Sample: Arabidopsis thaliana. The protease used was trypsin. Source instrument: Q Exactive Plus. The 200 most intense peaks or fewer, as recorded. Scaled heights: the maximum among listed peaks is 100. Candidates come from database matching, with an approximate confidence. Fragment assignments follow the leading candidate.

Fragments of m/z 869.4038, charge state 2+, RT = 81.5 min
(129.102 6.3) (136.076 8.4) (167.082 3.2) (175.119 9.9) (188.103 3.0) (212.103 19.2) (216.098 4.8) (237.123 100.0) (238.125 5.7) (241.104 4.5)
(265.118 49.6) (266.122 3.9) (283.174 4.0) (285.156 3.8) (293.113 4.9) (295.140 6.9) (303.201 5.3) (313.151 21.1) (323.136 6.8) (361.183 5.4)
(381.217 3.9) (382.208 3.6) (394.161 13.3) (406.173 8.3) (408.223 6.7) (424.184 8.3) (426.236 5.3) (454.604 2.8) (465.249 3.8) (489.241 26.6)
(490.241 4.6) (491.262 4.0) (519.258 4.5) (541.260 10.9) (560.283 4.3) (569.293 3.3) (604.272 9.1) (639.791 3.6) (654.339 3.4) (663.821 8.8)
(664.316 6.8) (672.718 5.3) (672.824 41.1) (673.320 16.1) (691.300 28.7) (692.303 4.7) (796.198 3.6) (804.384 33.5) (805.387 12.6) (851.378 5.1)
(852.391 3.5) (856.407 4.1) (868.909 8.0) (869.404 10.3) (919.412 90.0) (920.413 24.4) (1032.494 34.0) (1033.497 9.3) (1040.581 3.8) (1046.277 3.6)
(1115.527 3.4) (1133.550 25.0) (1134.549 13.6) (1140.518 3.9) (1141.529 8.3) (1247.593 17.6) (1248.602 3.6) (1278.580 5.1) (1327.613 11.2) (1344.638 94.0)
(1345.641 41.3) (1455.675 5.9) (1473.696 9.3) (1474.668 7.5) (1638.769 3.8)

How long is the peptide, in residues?
It contains 15 residues.

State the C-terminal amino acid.
That is arginine (R).

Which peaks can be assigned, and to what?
[(175.12, "y1 +R"), (361.18, "y3 +GE"), (489.24, "y4 +Q"), (604.27, "y5 +D"), (691.30, "y6 +S"), (804.38, "y7 +L"), (919.41, "y8 +D"), (1032.49, "y9 +I"), (1133.55, "y10 +T"), (1247.59, "y11 +N"), (1344.64, "y12 +P"), (672.82, "y12²⁺"), (265.12, "b2 +TY"), (394.16, "b3 +E"), (1115.53, "y10-H2O"), (1327.61, "y12-NH3"), (663.82, "y12-H2O²⁺"), (1455.68, "y13-H2O"), (237.12, "a2"), (869.40, "precursor²⁺"), (188.10, "int NT-CO"), (212.10, "int PN"), (216.10, "int NT"), (293.11, "int YE"), (295.14, "int PNT-H2O"), (313.15, "int PNT"), (426.24, "int PNTI"), (541.26, "int PNTID"), (136.08, "imm Y"), (238.13, "a2 iso1"), (266.12, "b2 iso1"), (490.24, "y4 iso1"), (664.32, "y12-H2O²⁺ iso1"), (673.32, "y12²⁺ iso1"), (692.30, "y6 iso1"), (805.39, "y7 iso1"), (920.41, "y8 iso1"), (1033.50, "y9 iso1"), (1134.55, "y10 iso1"), (1248.60, "y11 iso1"), (1345.64, "y12 iso1")]

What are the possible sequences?
- TYEPNTIDLSDQGER	high